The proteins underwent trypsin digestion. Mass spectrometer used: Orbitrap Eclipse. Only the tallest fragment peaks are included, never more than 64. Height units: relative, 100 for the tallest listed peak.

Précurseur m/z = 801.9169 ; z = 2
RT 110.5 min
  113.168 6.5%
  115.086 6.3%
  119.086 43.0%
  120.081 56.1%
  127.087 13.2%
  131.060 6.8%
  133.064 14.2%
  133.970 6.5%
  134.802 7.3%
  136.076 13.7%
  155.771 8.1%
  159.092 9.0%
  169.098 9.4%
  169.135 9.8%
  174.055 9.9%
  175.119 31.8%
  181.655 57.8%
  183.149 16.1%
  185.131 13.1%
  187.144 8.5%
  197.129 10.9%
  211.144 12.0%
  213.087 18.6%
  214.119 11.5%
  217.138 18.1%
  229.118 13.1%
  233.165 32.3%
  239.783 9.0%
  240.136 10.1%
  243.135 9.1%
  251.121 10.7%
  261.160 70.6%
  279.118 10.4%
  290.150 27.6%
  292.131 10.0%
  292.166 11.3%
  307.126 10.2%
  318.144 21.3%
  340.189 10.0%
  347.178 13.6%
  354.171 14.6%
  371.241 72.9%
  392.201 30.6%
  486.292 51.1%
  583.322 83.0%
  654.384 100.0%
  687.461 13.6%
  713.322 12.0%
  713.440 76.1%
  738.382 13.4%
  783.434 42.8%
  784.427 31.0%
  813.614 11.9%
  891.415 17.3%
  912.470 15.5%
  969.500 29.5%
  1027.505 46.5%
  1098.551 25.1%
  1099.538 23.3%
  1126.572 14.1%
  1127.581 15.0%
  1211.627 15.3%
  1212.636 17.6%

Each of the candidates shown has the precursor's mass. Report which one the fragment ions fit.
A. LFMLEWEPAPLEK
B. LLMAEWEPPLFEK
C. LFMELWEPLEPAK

Choose A, LFMLEWEPAPLEK. The b and y ion matches total 8 for A, 0 for B and 6 for C.

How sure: high
Identified fragments: imm(F) 120.081; imm(W) 159.092; a2 233.165; b2 261.160; int PLE 340.189; b3 392.201; y4 486.292; y6 654.384; y7 783.434; y8 969.500; y9 1098.551; b9-H2O 1099.538; y10 1211.627; y10 isotope 1212.636